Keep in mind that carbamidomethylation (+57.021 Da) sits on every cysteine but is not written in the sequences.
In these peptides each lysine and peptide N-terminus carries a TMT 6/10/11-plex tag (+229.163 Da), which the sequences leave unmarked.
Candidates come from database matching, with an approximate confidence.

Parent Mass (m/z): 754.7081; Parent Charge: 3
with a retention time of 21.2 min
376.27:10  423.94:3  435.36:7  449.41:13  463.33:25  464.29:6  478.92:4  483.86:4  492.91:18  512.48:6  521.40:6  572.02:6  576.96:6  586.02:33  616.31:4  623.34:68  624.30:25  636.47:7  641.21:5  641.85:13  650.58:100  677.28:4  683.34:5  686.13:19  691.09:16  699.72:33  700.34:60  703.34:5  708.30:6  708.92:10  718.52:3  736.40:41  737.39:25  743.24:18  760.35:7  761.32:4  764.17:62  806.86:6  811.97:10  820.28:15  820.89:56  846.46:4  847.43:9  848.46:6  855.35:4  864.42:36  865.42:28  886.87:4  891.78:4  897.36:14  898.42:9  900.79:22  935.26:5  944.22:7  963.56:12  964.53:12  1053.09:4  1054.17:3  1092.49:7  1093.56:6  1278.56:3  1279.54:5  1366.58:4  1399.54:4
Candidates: {"EEQSGHSGEEVQLCSK": 0.99}
Modifications: only the fixed ones; Precursor error: +1.1 ppm; Bonds covered: 13 of 15; From protein: Putative RNA polymerase II subunit B1 CTD phosphatase RPAP2 (RPAP2, Q8IXW5); Organism: Homo sapiens; Neutral mass: 2261.102 Da
Peak identities:
* 376.27 = y1
* 449.41 = b6(2+)
* 463.33 = y2
* 464.29 = y2+i
* 492.91 = b7(2+)
* 521.40 = b8(2+)
* 586.02 = b9(2+)
* 616.31 = b3
* 623.34 = y3
* 624.30 = y3+i
* 650.58 = b10(2+)
* 683.34 = y10(2+)
* 691.09 = b11-18(2+)
* 699.72 = b11(2+)
* 703.34 = b4
* 736.40 = y4
* 760.35 = b5
* 761.32 = b5+i
* 764.17 = b12(2+)
* 820.28 = b13(2+)
* 846.46 = y5-18
* 847.43 = y5-17
* 848.46 = y5-17+i
* 864.42 = y5
* 897.36 = b6
* 898.42 = b6+i
* 900.79 = b14(2+)
* 963.56 = y6
* 1092.49 = y7
* 1278.56 = y9

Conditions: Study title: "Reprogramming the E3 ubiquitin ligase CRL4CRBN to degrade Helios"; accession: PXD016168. The analysed material came from Homo sapiens. Sample conditions: run type: fraction series; strain: Jurkat; material: cells; health: T-cell acute lymphoblastic leukemia cell line; time: 4 hours; tmt channels: vehicle (DMSO) x3, ALV1 1 µM, ALV2 1 µM; fraction: 2. The peptides come from proteins digested with trypsin. Instrument: Orbitrap Fusion Lumos, CID. Fragment tolerance: 0.5 m/z.